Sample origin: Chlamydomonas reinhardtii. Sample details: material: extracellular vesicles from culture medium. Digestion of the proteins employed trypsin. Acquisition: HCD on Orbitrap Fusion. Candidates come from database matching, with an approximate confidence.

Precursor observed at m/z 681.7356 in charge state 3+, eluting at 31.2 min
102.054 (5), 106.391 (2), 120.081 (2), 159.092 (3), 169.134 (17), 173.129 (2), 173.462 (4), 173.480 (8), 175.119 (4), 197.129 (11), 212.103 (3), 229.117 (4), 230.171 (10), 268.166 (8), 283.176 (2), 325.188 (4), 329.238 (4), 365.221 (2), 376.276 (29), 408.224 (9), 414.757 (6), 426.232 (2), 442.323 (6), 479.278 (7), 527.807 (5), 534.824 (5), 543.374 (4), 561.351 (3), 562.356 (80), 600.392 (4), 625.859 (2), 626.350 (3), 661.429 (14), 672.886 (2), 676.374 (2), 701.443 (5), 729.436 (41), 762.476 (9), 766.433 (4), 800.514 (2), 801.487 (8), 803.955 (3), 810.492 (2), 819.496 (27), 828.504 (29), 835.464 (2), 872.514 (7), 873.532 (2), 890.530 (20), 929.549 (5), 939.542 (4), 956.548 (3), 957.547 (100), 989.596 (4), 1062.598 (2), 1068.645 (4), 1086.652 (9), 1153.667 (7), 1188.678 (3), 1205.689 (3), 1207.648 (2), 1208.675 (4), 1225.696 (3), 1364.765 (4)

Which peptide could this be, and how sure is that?
(tmt)-VLTGEVEPVAGTVWK(tmt)
Probability: 99%
Not ruled out: none found

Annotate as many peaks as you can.
376.276 y1 +K(tmt), 562.356 y2 +W, 661.429 y3 +V, 762.476 y4 +T, 819.496 y5 +G, 890.530 y6 +A, 989.596 y7 +V, 1086.652 y8 +P, 329.238 b1 +(tmt)-V, 442.323 b2 +L, 543.374 b3 +T, 600.392 b4 +G, 729.436 b5 +E, 828.504 b6 +V, 957.547 b7 +E, 1153.667 b9 +PV, 801.487 y5-H2O, 872.514 y6-H2O, 1068.645 y8-H2O, 534.824 y8-H2O++, 810.492 b6-H2O, 939.542 b7-H2O, 1364.765 b12-H2O, 701.443 a5, 800.514 a6, 929.549 a7, 169.134 PV-CO internal, 197.129 PV internal, 229.117 EV internal, 268.166 PVA internal, 325.188 PVAG internal, 426.232 PVAGT internal, 102.054 E immonium, 159.092 W immonium, 230.171 cleaved tag

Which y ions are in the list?
y1, y2, y3, y4, y5, y6, y7 and y8.

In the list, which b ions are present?
b1, b2, b3, b4, b5, b6, b7 and b9.

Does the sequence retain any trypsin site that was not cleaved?
Missed sites: 0.

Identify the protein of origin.
Elongation factor 3 (CHLRE_04g222700v5, A8ISZ1), residues 734 to 748.